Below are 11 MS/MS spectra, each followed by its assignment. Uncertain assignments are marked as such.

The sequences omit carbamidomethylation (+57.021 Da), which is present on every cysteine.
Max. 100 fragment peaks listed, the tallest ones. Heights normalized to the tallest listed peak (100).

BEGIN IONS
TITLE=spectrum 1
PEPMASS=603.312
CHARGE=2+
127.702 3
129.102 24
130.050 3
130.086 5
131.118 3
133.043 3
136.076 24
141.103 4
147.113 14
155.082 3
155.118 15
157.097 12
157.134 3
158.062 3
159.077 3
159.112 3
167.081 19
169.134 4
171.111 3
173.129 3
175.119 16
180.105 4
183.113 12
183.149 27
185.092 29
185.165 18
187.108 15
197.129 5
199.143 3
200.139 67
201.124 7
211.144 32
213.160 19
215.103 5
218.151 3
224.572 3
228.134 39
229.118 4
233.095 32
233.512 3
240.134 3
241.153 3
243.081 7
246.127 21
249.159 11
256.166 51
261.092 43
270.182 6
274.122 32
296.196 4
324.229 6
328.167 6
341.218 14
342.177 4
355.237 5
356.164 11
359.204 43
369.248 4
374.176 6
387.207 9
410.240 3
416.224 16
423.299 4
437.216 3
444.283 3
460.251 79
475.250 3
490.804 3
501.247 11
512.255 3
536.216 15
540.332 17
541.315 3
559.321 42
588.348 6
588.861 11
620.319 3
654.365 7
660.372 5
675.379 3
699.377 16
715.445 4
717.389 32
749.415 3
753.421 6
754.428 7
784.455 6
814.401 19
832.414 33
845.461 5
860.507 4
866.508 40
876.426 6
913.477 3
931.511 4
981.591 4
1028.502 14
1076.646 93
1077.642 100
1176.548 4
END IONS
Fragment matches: none made
Likeliest peptide: unknown

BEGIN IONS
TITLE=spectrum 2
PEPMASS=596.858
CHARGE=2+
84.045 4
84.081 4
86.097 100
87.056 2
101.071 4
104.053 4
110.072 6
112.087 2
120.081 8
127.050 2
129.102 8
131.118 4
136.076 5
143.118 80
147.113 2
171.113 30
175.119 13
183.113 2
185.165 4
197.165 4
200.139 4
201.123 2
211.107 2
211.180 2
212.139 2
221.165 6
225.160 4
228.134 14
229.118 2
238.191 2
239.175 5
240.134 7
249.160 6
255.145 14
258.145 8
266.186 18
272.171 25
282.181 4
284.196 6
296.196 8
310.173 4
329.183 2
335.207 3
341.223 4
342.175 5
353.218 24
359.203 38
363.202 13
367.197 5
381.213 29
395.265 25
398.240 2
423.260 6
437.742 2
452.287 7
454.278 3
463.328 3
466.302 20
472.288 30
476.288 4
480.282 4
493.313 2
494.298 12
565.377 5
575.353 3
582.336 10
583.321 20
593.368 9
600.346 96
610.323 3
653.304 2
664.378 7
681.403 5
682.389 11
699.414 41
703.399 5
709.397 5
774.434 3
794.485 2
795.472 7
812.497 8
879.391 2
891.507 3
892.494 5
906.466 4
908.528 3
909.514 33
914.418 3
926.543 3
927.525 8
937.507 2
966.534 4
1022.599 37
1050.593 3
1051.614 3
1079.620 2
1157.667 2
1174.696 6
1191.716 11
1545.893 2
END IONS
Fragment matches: none made
Likeliest peptide: no peptide assigned

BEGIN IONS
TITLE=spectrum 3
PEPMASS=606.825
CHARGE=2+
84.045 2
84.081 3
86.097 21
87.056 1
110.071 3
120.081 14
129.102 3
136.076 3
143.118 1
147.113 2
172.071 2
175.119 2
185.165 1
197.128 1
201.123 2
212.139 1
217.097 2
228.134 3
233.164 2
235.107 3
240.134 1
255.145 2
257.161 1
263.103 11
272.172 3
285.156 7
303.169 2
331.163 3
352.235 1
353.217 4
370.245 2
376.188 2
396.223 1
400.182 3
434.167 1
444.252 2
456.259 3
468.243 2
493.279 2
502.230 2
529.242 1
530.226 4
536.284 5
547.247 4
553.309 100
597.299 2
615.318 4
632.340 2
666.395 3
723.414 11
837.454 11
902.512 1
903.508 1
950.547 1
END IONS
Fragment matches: none made
Likeliest peptide: no confident match

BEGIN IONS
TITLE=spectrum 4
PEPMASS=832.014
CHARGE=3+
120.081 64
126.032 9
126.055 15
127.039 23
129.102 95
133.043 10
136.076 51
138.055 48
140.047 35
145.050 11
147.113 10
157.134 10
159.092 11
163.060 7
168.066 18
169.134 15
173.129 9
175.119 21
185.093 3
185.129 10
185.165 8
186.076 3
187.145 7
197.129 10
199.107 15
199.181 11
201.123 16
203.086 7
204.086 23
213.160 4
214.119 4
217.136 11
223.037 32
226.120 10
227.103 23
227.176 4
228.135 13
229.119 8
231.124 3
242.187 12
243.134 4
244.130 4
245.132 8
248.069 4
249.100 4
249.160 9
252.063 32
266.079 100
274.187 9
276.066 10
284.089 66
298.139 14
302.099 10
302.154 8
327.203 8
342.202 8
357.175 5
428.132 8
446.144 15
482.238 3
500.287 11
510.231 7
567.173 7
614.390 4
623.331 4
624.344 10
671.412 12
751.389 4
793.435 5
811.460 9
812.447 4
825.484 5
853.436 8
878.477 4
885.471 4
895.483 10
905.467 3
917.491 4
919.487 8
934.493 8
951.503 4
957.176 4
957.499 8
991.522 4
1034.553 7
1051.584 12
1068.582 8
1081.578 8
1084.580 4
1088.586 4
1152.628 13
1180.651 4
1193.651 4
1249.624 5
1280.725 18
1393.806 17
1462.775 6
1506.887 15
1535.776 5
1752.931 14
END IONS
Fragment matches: none made
Likeliest peptide: no peptide assigned

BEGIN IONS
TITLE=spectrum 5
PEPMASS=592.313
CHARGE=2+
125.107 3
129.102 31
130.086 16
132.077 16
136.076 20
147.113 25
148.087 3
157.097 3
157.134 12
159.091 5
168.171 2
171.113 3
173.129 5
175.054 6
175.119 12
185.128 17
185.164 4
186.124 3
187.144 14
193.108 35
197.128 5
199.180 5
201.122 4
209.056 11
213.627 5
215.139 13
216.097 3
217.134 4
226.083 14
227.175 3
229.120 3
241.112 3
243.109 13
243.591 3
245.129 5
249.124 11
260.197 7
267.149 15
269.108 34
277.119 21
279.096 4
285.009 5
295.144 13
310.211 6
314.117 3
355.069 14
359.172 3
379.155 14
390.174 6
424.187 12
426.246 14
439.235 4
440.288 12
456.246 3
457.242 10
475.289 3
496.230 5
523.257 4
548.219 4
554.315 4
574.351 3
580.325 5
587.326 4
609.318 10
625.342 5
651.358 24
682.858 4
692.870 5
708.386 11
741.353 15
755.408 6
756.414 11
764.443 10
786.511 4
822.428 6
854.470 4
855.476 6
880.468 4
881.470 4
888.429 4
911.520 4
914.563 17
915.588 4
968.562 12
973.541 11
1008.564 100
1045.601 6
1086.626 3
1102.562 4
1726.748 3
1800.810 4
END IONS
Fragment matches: none made
Likeliest peptide: not identified

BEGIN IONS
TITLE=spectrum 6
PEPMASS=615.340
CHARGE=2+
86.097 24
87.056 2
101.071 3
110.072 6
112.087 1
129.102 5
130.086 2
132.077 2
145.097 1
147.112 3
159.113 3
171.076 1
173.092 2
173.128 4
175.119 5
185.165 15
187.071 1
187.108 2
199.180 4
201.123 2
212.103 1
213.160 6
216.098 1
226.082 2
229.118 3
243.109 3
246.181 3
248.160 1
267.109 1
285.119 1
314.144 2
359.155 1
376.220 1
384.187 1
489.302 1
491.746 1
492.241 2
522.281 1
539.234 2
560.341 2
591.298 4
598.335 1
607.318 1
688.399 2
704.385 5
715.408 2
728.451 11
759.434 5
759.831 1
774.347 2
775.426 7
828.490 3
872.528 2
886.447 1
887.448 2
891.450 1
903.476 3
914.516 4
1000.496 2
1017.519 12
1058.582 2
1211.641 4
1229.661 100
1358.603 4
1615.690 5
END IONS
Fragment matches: none made
Likeliest peptide: no peptide assigned

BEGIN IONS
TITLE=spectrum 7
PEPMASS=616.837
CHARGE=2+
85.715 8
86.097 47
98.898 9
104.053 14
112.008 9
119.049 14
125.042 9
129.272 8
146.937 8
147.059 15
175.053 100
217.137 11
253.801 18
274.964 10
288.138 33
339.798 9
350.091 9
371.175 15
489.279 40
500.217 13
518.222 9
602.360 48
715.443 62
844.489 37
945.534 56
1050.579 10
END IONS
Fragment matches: Imm-L/I at 86.097, Imm-M at 104.053, y4 at 489.279, b5-H2O at 500.217, b5 at 518.222, y5 at 602.360, y6 at 715.443
Likeliest peptide: M(+15.99)SSVPIINISR
Confidence in the match: possible, 45%

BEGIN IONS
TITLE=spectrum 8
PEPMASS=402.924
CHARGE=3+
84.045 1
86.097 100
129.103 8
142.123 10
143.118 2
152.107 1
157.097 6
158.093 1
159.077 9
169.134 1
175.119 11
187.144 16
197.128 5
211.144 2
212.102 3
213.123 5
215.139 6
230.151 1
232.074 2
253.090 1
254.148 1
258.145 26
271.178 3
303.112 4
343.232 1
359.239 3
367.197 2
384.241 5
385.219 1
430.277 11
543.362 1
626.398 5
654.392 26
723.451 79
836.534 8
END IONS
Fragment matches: Imm-L/I at 86.097, b2^2 at 129.103, y1-NH3 at 158.093, y1 at 175.119, b6^2 at 359.239
Likeliest peptide: KKLFVTLTTR
Confidence in the match: unlikely, 25%

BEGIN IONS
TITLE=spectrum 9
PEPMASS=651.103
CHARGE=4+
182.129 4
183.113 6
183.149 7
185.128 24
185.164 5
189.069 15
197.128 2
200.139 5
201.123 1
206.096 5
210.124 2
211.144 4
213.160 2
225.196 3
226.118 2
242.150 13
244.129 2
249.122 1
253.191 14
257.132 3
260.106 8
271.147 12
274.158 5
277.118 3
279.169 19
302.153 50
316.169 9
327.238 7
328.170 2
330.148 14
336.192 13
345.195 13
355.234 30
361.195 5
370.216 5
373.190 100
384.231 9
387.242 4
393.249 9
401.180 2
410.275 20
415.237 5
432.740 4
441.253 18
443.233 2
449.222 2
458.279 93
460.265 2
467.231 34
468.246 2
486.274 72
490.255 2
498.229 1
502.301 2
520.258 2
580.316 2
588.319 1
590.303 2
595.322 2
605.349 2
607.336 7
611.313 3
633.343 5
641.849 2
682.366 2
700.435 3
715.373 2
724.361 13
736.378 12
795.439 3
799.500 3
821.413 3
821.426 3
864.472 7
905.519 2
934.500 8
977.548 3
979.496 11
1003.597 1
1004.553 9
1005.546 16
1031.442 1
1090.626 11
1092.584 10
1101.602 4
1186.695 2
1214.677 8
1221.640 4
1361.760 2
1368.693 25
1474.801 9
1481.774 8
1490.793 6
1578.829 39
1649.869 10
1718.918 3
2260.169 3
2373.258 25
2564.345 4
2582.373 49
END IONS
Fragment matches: none made
Likeliest peptide: unknown

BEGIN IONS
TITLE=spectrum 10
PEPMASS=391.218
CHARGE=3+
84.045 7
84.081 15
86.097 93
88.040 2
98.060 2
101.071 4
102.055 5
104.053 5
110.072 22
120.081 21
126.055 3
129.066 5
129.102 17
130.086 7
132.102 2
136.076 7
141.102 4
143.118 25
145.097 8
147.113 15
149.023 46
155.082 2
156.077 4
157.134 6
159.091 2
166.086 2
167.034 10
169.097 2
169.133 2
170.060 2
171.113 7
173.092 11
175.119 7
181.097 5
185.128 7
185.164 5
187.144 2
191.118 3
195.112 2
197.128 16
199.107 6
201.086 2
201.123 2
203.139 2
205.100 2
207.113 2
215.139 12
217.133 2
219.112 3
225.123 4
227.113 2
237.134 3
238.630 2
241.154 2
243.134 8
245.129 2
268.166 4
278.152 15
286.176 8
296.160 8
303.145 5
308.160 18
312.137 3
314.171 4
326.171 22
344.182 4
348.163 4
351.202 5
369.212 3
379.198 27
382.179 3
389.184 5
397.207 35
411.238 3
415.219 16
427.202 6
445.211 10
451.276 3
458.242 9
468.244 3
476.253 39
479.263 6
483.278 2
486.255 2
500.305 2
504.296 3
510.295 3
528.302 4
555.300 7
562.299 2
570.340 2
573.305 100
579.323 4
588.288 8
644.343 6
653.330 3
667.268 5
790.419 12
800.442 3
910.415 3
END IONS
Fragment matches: none made
Likeliest peptide: unidentified

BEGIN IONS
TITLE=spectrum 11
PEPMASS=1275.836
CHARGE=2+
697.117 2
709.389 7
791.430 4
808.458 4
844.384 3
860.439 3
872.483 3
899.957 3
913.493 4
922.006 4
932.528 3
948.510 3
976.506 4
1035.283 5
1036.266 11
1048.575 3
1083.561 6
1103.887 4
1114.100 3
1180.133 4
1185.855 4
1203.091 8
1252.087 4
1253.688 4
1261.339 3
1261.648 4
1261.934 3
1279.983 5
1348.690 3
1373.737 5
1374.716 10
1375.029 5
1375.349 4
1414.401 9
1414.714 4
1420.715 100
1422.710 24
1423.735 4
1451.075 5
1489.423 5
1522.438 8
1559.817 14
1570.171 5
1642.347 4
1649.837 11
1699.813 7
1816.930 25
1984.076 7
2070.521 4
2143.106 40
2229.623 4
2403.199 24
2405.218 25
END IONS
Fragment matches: none made
Likeliest peptide: no confident match

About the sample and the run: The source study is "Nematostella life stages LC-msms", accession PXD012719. The material is from Nematostella vectensis. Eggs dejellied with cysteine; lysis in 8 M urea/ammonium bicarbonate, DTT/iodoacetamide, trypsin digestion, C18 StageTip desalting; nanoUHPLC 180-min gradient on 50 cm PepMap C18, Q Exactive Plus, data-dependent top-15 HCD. Cleavage enzyme: trypsin. Where isotope peaks gave a fragment's charge, it was converted to its singly charged m/z.